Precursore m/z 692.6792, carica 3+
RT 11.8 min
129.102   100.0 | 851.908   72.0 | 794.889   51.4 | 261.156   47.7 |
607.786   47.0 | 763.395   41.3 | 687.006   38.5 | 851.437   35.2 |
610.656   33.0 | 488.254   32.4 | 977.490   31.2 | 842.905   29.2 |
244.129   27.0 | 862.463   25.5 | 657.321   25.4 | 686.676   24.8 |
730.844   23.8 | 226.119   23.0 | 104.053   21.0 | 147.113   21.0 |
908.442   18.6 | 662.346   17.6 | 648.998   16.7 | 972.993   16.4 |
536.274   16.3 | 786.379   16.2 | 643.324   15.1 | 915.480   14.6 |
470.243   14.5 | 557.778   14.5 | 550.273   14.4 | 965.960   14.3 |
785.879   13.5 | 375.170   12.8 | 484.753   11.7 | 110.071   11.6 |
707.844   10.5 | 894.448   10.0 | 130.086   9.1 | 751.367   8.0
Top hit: MDKLKMQSHDVTSSNINK, 99%
Calculated monoisotopic mass: 2075.0140 Da | Precursor error: +0.9 ppm | Explained intensity: 73% | Cleavages seen: 13 of 17 | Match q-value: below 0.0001 | Organism: Akkermansia muciniphila | Order not fixed by the main ion series: M6-S8, S14-I16
Peak annotations: 104.053 imm M | 110.071 imm H | 129.102 y1-H2O | 130.086 y1-NH3 | 147.113 y1 | 244.129 y2-NH3 | 261.156 y2 | 375.170 b3 | 470.243 b4-H2O | 488.254 b4 | 550.273 b9 2+ | 557.778 y10 2+ | 607.786 b10 2+ | 610.656 y16 3+ | 648.998 y17 3+ | 657.321 b11 2+ | 662.346 y6 | 686.676 parent-H2O 3+ | 687.006 parent-NH3 3+ | 707.844 b12 2+ | 730.844 y13 2+ | 751.367 b13 2+ | 763.395 y7 | 851.437 y15 2+ | 862.463 y8 | 908.442 b16 2+ | 915.480 y16 2+ | 972.993 y17 2+ | 977.490 y9

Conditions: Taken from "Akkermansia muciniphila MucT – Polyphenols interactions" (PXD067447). The analysed material came from Akkermansia muciniphila ATCC BAA-835. The sample: strain: MucT (ATCC BAA-835); material: cells; medium: basal medium; treatment: vehicle control; time: 21 h. Enzyme: trypsin. Instrument: Orbitrap Exploris 480; fragmentation: HCD.